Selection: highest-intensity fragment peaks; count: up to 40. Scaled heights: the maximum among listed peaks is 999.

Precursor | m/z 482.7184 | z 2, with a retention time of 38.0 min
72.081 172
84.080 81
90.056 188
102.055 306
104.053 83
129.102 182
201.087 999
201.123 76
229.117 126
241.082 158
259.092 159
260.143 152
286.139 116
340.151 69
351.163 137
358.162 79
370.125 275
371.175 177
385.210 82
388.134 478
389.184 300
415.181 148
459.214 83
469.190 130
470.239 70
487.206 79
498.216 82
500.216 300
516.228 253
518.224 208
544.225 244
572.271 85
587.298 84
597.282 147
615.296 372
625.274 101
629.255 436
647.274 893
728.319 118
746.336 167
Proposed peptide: MKEEEVEA (confidence 99%)
Mods: none
Formula: C39H65N9O17S
Calculated mass: 963.4219 Da
Precursor error: +0.3 ppm
Share of listed intensity explained: 75%
Backbone bonds with an ion: 6 of 7
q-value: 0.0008
Taxon: Mus musculus
Observed mass: 963.422 Da
Termini: one end was not made by the enzyme
Ion assignments:
  72.081 Imm-V
  84.080 Imm-K-NH3
  90.056 y1
  102.055 Imm-E
  104.053 Imm-M
  201.087 y2-H2O
  201.123 internal EV-CO
  229.117 internal EV
  241.082 internal EE-H2O
  259.092 internal EE
  260.143 b2
  340.151 internal EEV-H2O
  358.162 internal EEV
  370.125 internal EEE-H2O
  371.175 b3-H2O
  388.134 internal EEE
  389.184 b3
  487.206 internal EEEV
  500.216 b4-H2O
  516.228 internal KEEE
  518.224 b4
  629.255 b5-H2O
  647.274 b5
  728.319 b6-H2O
  746.336 b6

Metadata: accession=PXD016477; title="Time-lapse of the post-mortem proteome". Material from Mus musculus was analysed. Experimental condition: strain: CBB6F1; material: mandible (dentary); genotype: wild type; treatment: post-mortem at 21 °C; time: 24 h post-mortem. Proteins were subjected to digestion with trypsin. For these measurements the instrument was Q Exactive.